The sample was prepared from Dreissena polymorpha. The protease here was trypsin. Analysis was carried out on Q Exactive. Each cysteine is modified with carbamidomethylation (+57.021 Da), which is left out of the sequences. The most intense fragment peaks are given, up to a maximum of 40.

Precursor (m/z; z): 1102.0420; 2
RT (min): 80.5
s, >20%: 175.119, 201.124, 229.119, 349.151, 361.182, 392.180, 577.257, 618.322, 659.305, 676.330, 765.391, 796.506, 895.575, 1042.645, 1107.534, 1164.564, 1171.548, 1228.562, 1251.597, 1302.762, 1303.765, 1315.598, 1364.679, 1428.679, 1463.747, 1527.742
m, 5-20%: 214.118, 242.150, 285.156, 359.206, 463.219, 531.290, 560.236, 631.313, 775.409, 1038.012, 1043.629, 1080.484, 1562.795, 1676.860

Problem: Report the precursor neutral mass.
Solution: With 1.00728 as the proton mass, (m/z − 1.00728) × 2 = 2202.069 Da.

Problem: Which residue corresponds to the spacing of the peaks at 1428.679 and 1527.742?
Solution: A residue mass of 99.068, that of valine (V), matches the observed gap of 99.063.

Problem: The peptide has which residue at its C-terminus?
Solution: Arginine, written R.

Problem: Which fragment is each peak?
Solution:
| m/z | ion |
|---|---|
| 175.119 | y1 |
| 361.182 | y3 |
| 531.290 | y5 |
| 618.322 | y6 |
| 765.391 | y7 |
| 1171.548 | y11 |
| 1228.562 | y12 |
| 1315.598 | y13 |
| 1428.679 | y14 |
| 1527.742 | y15 |
| 229.119 | b2 |
| 392.180 | b3 |
| 463.219 | b4 |
| 577.257 | b5 |
| 676.330 | b6 |
| 775.409 | b7 |
| 1164.564 | y12-CH4SO |
| 1251.597 | y13-CH4SO |
| 1364.679 | y14-CH4SO |
| 1463.747 | y15-CH4SO |
| 1676.860 | y17-CH4SO |
| 560.236 | b5-NH3 |
| 659.305 | b6-NH3 |
| 201.124 | a2 |
| 214.118 | int NV |
| 242.150 | int GIA |
| 285.156 | int ANV |
| 349.151 | int YAN |

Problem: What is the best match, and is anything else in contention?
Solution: DLYANVVLSGGTTM[Oxidation]FSGIADR (very high)

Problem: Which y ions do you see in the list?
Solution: y1, y3, y5, y6, y7, y11, y12, y13, y14 and y15.

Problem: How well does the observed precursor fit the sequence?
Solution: Against the calculated m/z of 1102.0386, the error is +3.1 ppm.

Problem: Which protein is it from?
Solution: Actin (DPMN_090958, A0A9D4QYS5), residues 293 to 313.